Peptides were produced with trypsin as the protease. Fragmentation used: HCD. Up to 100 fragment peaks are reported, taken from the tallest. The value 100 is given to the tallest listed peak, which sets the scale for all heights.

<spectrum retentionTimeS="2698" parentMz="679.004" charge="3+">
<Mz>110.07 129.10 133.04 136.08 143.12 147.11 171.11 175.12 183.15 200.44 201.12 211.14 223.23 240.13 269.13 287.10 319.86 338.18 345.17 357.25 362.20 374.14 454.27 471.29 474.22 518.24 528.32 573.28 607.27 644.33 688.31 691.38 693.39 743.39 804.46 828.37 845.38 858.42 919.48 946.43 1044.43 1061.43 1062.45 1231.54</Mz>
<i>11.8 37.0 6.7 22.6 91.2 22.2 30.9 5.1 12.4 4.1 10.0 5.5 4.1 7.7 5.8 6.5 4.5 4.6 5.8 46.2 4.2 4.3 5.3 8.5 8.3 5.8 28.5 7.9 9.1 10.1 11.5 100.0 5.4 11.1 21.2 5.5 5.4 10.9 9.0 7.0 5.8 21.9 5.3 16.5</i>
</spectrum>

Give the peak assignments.
y1 at 147.11; y3 at 357.25; y4 at 471.29; y5 at 528.32; y6 at 691.38; y7 at 804.46; b2 at 171.11; b6 at 644.33; b7 at 743.39; b8 at 858.42; b12 at 1231.54; y1-H2O at 129.10; y4-NH3 at 454.27; b3-H2O at 240.13; b12-H2O(2+) at 607.27; a2 at 143.12; PI-CO internal at 183.15; PI internal at 211.14; GNP internal at 269.13; GND internal at 287.10; SEKE internal at 474.22; imm Y at 136.08

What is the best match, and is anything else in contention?
AVSEKEVDSGNDIYGNPIK - very strong

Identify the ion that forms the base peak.
The ion y6 accounts for m/z 691.38: the last 6 residues (YGNPIK), charge 1+.